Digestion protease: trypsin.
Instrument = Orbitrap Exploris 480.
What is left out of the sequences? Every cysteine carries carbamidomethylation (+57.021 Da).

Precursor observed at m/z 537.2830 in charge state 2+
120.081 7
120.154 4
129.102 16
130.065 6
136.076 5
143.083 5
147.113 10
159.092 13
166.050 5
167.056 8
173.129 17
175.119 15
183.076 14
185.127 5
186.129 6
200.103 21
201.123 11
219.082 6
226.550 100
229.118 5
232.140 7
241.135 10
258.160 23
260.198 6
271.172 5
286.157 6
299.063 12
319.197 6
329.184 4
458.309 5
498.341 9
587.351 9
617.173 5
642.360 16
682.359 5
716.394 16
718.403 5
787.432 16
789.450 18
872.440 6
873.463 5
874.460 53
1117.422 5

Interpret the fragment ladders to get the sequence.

Precursor (2+) at m/z 537.2830: neutral mass 1072.551 Da.

y ions read from the C-terminal end; the starting point is water plus a proton (19.018):
y1 175.119: +156.101 = R
y2 232.140: +57.021 = G
y4 458.309: +226.169 = a gap consistent with L/I + L/I
y5 587.351: +129.042 = E
y6 716.394: +129.043 = E
y7 787.432: +71.038 = A
y8 874.460: +87.028 = S
Subtract the last y ion from the whole peptide (MH+): 199.10 = a mass that would fit A + Q

Result: {199.10}SAEE{226.169}GR, incomplete where a mass is shown.

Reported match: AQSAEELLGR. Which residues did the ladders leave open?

- AQ: calculated 199.096, observed 199.10
- LL: calculated 226.168, observed 226.169
Calculated mass 1072.551 Da; observed 1072.551 Da.

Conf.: 0.99
Marked peaks: 874.460: y8 | 200.103: b2 | 716.394: y6 | 787.432: y7 | 175.119: y1 | 183.076: b2-17 | 587.351: y5 | 232.140: y2 | 458.309: y4